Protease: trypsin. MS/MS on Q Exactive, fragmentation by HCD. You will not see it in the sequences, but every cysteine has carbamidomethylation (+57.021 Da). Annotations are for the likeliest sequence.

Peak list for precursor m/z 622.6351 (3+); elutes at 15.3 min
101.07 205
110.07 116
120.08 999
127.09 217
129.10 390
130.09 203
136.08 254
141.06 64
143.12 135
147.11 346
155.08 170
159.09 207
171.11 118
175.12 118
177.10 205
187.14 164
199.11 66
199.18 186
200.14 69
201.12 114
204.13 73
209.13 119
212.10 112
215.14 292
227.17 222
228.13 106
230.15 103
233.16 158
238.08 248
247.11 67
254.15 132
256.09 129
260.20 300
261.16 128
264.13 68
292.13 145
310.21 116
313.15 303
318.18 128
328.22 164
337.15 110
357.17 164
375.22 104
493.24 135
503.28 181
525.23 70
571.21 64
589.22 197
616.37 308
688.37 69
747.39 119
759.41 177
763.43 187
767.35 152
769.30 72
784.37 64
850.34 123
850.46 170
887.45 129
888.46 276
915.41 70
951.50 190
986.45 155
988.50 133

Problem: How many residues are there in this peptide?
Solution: Length: 17 residues.

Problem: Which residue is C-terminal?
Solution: That is lysine (K).

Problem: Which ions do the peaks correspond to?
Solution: 147.11 [y1], 260.20 [y2], 375.22 [y3], 503.28 [y4], 616.37 [y5], 763.43 [y6], 850.46 [y7], 951.50 [y8], 155.08 [b2], 313.15 [b4], 589.22 [b6], 129.10 [y1-H2O], 130.09 [y1-NH3], 525.23 [b6-CH4SO], 571.21 [b6-H2O], 769.30 [b8-H2O], 127.09 [a2], 228.13 [a3], 357.17 [LQD internal], 101.07 [Imm-Q], 120.08 [Imm-F]

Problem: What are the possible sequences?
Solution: GPTGM(ox)EPTQTSFLQDLK
ID confidence: 99%

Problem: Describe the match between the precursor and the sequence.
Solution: The error is -2.3 ppm relative to the theoretical m/z of 622.6365.

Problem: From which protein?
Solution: Large ribosomal subunit protein uL10 (rplp0, P22685, Dictyostelium discoideum), residues 125 to 141.